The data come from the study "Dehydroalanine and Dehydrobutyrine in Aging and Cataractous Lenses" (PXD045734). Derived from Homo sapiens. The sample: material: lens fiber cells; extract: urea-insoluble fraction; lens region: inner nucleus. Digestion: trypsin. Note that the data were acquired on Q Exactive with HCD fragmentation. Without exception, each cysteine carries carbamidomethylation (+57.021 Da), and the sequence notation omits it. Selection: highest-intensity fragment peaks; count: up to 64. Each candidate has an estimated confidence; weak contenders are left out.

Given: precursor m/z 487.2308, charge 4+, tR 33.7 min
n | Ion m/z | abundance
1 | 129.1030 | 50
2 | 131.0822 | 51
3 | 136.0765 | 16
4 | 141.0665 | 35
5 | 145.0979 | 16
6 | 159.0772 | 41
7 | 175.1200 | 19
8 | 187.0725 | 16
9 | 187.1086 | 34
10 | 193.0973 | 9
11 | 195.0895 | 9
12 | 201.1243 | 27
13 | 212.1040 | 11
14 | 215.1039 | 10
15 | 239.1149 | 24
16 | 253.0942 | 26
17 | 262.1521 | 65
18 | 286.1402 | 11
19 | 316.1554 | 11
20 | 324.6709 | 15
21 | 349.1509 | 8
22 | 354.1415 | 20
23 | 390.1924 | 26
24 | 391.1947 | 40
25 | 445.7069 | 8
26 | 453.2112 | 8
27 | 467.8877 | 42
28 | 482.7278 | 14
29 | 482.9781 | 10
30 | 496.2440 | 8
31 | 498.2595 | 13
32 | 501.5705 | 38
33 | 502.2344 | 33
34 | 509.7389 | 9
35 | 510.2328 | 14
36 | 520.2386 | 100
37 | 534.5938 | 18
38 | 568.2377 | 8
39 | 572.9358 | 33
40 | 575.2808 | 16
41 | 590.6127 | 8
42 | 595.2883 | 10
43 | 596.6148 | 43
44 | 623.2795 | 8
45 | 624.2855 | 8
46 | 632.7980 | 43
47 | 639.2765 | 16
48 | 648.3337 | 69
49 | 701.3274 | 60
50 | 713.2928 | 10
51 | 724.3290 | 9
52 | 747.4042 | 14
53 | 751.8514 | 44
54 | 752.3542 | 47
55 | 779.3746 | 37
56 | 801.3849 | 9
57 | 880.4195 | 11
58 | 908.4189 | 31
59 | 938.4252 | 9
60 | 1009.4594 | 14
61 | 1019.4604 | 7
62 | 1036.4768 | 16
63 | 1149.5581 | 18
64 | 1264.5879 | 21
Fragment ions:
m/z 175.1200: y1 +R
m/z 262.1521: y2 +S
m/z 391.1947: y3 +E
m/z 520.2386: y4 +E
m/z 648.3337: y5 +K
m/z 324.6709: y5^2
m/z 779.3746: y6 +M
m/z 390.1924: y6^2
m/z 908.4189: y7 +E
m/z 1036.4768: y8 +Q
m/z 1149.5581: y9 +L
m/z 575.2808: y9^2
m/z 1264.5879: y10 +D
m/z 632.7980: y10^2
m/z 701.3274: y11^2 +H
m/z 467.8877: y11^3
m/z 751.8514: y12^2 +T
m/z 501.5705: y12^3
m/z 801.3849: y13^2 +V
m/z 534.5938: y13^3
m/z 572.9358: y14^3 +D
m/z 596.6148: y15^3 +A
m/z 159.0772: b2 +GT
m/z 316.1554: y5-NH3^2
m/z 445.7069: y7-H2O^2
m/z 509.7389: y8-H2O^2
m/z 510.2328: y8-NH3^2
m/z 624.2855: y10-NH3^2
m/z 141.0665: b2-H2O
m/z 212.1040: b3-H2O
m/z 131.0822: a2
m/z 482.7278: precursor-H2O^4
m/z 482.9781: precursor-NH3^4
m/z 187.0725: internal-AD
m/z 187.1086: internal-DV-CO
m/z 201.1243: internal-VT
m/z 215.1039: internal-DV
m/z 239.1149: internal-TH
m/z 253.0942: internal-HD
m/z 286.1402: internal-ADV
m/z 354.1415: internal-THD
m/z 453.2112: internal-DVTH
m/z 502.2344: internal-LQEM
m/z 752.3542: y12^2 13C
Candidates:
  GTADVTHDLQEMKEESR: confident
PTMs: none | Formula: C78H128N24O32S | Calculated mass: 1944.8847 Da | Bonds covered: 15 of 16 | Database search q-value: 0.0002 | Protein: Solute carrier family 2, facilitated glucose transporter member 1 (SLC2A1, P11166) | Residues: 233-249 | Species: Homo sapiens | Neutral mass: 1944.894 Da | Residues whose order the peaks leave open: G1-T2